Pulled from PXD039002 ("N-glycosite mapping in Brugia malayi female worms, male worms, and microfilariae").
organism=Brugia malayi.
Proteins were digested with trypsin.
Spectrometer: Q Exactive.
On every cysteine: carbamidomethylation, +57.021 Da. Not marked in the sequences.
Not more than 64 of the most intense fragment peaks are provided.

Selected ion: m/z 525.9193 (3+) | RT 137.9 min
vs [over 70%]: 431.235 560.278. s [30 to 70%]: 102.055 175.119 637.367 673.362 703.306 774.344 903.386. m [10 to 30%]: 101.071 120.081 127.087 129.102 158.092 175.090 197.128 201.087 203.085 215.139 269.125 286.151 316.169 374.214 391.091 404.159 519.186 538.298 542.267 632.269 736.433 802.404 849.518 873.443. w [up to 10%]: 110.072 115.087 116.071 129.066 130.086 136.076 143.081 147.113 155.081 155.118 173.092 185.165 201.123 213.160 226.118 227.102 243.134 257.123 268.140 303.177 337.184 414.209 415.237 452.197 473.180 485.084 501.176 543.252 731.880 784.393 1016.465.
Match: KCDDLAAELEGAQR
Match probability: 99%
Mods: only the fixed ones
Calculated monoisotopic mass: 1574.7359 Da
Explained intensity: 67%
Observed mass: 1574.736 Da
Stretches of unproven order: K1-D3
Assignments: y4 = 431.24; y5 = 560.28; immonium E = 102.06; b8 = 903.39; y6 = 673.36; y1 = 175.12; b6 = 703.31; b7 = 774.34; int(AE) = 201.09; b5 = 632.27; y7 = 802.40; int(CDD) = 391.09; int(EL-CO) = 215.14; b4 = 519.19; y5-H2O = 542.27; immonium Q = 101.07; y2-NH3 = 286.15; b3 = 404.16; y3 = 374.21; y1-NH3 = 158.09; y8 = 873.44; int(EL) = 243.13; y2 = 303.18; y7-H2O = 784.39; b9 = 1016.47; y4-NH3 = 414.21; int(GAQ) = 257.12; int(AA-CO) = 115.09; b4-H2O = 501.18; int(AA) = 143.08; int(AE-CO) = 173.09; y6^2 = 337.18; b8^2 = 452.20; int(GA) = 129.07; y5-NH3 = 543.25